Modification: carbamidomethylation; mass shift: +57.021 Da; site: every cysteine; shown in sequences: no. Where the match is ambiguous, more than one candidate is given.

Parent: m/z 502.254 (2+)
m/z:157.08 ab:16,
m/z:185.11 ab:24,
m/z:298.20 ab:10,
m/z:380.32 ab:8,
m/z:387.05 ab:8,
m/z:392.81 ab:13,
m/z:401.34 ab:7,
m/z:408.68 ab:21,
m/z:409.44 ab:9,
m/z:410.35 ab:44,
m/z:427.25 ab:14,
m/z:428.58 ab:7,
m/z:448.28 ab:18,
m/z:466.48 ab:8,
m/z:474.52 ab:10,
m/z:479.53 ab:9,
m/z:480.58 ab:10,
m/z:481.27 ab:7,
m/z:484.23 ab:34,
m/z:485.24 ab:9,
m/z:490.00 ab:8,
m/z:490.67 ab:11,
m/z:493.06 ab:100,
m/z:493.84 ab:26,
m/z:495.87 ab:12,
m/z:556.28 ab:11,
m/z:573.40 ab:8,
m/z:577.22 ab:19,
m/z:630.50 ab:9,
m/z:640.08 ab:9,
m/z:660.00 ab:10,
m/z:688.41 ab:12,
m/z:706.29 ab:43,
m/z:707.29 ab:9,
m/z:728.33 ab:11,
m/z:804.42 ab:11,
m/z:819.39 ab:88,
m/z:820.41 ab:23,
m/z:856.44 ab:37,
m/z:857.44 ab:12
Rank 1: AIIEEGDKE 99%
Calculated monoisotopic mass: 1002.4870 Da
Share of listed intensity explained: 65%
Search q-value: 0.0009
Measured neutral mass: 1002.493 Da
Cleavage: one end was not made by the enzyme
Ion assignments:
m/z:157.08 ab:16 label:a2,
m/z:185.11 ab:24 label:b2,
m/z:298.20 ab:10 label:b3,
m/z:380.32 ab:8 label:none,
m/z:387.05 ab:8 label:none,
m/z:392.81 ab:13 label:none,
m/z:401.34 ab:7 label:y7-H2O 2+,
m/z:408.68 ab:21 label:none,
m/z:409.44 ab:9 label:none,
m/z:410.35 ab:44 label:y7 2+,
m/z:427.25 ab:14 label:b4,
m/z:428.58 ab:7 label:none,
m/z:448.28 ab:18 label:y4,
m/z:466.48 ab:8 label:none,
m/z:474.52 ab:10 label:none,
m/z:479.53 ab:9 label:none,
m/z:480.58 ab:10 label:none,
m/z:481.27 ab:7 label:none,
m/z:484.23 ab:34 label:none,
m/z:485.24 ab:9 label:none,
m/z:490.00 ab:8 label:none,
m/z:490.67 ab:11 label:none,
m/z:493.06 ab:100 label:p-H2O 2+,
m/z:493.84 ab:26 label:none,
m/z:495.87 ab:12 label:none,
m/z:556.28 ab:11 label:b5,
m/z:573.40 ab:8 label:none,
m/z:577.22 ab:19 label:y5,
m/z:630.50 ab:9 label:none,
m/z:640.08 ab:9 label:none,
m/z:660.00 ab:10 label:none,
m/z:688.41 ab:12 label:none,
m/z:706.29 ab:43 label:y6,
m/z:707.29 ab:9 label:y6 13C,
m/z:728.33 ab:11 label:b7,
m/z:804.42 ab:11 label:none,
m/z:819.39 ab:88 label:y7,
m/z:820.41 ab:23 label:y7 13C,
m/z:856.44 ab:37 label:b8,
m/z:857.44 ab:12 label:b8 13C

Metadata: Conditions of this sample: run type: standard; material: synthetic tryptic peptide pool. Note that the data were acquired on Orbitrap Fusion ETD with CID fragmentation. The fragment scans are low resolution (about ±0.5 m/z). Material: synthetic peptides.